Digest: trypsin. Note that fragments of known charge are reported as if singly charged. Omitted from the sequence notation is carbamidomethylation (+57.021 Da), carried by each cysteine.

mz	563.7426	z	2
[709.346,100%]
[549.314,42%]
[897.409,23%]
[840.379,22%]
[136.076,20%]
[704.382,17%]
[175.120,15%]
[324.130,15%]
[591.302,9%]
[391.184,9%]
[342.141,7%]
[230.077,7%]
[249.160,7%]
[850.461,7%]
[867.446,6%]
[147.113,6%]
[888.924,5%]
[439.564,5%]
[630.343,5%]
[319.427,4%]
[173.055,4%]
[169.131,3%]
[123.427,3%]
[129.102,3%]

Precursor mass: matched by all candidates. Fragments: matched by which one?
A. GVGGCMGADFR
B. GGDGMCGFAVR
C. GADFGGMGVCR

B, sequence GGDGMCGFAVR. b and y ions matched to peaks: 1 for A, 6 for B and 1 for C.

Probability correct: 0.99
Annotation:
| m/z | ion |
|---|---|
| 709.35 | y6 |
| 549.31 | y5 |
| 897.41 | y8 |
| 840.38 | y7 |
| 175.12 | y1 |
| 230.08 | b3 |
| 173.06 | internal-GD |